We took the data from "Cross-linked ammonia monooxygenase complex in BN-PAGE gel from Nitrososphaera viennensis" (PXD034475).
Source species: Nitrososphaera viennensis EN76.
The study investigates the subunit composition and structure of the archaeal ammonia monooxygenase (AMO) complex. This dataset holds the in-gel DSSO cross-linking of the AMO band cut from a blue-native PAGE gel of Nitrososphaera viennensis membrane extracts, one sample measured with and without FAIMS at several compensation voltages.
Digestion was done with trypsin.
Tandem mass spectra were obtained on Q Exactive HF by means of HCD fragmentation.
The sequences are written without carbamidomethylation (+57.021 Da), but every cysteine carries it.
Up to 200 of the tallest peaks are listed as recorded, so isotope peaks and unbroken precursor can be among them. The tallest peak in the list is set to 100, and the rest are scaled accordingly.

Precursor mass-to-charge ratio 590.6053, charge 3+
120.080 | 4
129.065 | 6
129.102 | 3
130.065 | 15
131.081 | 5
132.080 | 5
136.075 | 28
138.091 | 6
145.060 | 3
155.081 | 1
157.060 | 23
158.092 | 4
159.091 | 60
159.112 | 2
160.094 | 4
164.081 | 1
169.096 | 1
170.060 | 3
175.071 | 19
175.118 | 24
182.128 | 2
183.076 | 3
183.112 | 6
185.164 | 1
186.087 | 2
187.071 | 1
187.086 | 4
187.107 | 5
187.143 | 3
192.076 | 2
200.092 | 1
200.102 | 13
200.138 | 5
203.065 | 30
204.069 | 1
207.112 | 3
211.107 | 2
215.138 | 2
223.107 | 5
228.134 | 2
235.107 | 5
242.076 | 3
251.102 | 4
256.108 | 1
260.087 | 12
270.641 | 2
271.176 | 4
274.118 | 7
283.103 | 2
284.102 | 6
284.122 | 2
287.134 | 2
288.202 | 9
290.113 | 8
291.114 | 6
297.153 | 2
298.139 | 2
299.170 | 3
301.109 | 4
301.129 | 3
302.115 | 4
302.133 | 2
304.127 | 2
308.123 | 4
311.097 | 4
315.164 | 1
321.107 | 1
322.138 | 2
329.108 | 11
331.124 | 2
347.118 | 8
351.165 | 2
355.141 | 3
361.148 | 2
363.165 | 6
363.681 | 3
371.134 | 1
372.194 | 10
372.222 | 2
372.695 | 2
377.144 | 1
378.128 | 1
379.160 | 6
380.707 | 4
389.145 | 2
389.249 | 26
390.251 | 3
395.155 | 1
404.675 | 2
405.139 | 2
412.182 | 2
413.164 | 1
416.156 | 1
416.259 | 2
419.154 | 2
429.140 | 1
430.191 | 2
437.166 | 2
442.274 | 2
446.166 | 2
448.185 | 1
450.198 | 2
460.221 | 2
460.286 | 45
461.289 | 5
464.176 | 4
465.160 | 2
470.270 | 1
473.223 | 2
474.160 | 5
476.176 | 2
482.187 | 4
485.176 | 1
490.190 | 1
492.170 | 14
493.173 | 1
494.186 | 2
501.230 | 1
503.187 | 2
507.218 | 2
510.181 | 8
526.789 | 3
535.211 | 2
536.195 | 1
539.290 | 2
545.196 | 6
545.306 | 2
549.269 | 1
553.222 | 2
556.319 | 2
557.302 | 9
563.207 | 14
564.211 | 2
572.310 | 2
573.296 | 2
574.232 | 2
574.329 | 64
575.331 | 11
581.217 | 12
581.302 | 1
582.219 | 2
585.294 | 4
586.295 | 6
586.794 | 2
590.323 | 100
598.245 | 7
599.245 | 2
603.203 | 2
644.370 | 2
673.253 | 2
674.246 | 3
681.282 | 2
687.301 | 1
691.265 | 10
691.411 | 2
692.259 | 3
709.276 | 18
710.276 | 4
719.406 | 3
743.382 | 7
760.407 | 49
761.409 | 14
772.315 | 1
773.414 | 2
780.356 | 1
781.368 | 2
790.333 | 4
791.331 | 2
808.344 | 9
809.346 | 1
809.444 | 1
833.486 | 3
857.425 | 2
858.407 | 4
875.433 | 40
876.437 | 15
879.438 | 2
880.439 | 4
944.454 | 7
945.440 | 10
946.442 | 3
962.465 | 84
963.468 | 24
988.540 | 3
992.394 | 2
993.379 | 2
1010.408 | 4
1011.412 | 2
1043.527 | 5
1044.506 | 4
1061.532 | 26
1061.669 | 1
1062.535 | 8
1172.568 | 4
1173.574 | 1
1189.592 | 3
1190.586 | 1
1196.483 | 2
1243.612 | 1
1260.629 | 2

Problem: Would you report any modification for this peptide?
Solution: No, there is none to report.

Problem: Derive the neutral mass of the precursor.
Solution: Neutral mass: 1768.794 Da; formula: (m/z − 1.00728) × 3.

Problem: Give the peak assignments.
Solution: 962.465 y8, 574.329 y5, 159.091 imm. W, 760.407 y6, 460.286 y4, 875.433 y7, 203.065 b2, 136.075 imm. Y, 389.249 y3, 1061.532 y9, 175.118 y1, 963.468 y8 isotope, 175.071 a2, 709.276 b7, 876.437 y7 isotope, 761.409 y6 isotope, 563.207 b6-H2O, 492.170 b5-H2O, 200.102 internal AQ, 581.217 b6, 260.087 b3, 329.108 b4-H2O, 575.331 y5 isotope, 691.265 b7-H2O, 372.194 y6-NH3^2, 945.440 y8-NH3, 808.344 b8, 288.202 y2, 557.302 y5-NH3, 510.181 b5, 1062.535 y9 isotope, 290.113 internal GSY-H2O, 347.118 b4, 944.454 y8-H2O, 743.382 y6-NH3, 274.118 internal DW-CO, 586.295 y10-H2O^2, 379.160 internal GSYA, 363.165 internal YAQ, 235.107 internal YA, 187.107 internal VS, 1043.527 y9-H2O, 461.289 y4 isotope, 200.138 internal QV-CO, 223.107 internal SY-CO, 1010.408 b10, 482.187 a5, 308.123 internal GSY, 302.115 internal DW, 858.407 y7-NH3, 790.333 b8-H2O, 251.102 internal SY, 380.707 y6^2, 271.176 y2-NH3, 1044.506 y9-NH3, 710.276 b7 isotope, 1172.568 y10-NH3, 158.092 y1-NH3, 160.094 imm. W isotope, 299.170 internal AQV, 301.129 internal WN, 1189.592 y10, 207.112 internal YA-CO, 946.442 y8-NH3 isotope, 390.251 y3 isotope, 242.076 b3-H2O, 145.060 internal GS, 187.143 internal TL-CO, 556.319 y5-H2O, 372.695 y6-NH3^2 isotope, 228.134 internal QV, 442.274 y4-H2O, 503.187 internal SDWN, 186.087 internal NA, 215.138 internal TL, 553.222 a6, 582.219 b6 isotope, 372.222 y3-NH3, 284.122 internal VSD-H2O, 430.191 internal QVSD, 304.127 internal SYA-H2O, 159.112 internal VS-CO, 993.379 b10-NH3, 1196.483 b11, 450.198 internal SYAQ, 473.223 y8-NH3^2, 1260.629 y11, 586.794 y10-H2O^2 isotope, 992.394 b10-H2O, 791.331 b8-H2O isotope, 322.138 internal SYA, 857.425 y7-H2O, 302.133 internal VSD, 564.211 b6-H2O isotope, 681.282 a7, 389.145 internal SDW, 1011.412 b10 isotope, 287.134 internal NAT, 297.153 internal QVS-H2O, 493.173 b5-H2O isotope, 169.096 internal VS-H2O, 809.346 b8 isotope, 416.156 internal DWN, 315.164 internal QVS, 1173.574 y10-NH3 isotope, 204.069 b2 isotope, 371.134 internal SDW-H2O, 1243.612 y11-NH3, 1190.586 y10 isotope

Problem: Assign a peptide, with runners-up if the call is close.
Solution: SDGSYAQVSDWNATLR
ID confidence: almost certain

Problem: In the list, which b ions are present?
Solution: b2, b3, b4, b5, b6, b7, b8, b10 and b11.

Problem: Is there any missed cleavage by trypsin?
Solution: No site was missed.

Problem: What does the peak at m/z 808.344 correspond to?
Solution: Peak m/z 808.344 -> b8: the first 8 residues (SDGSYAQV), charge 1+.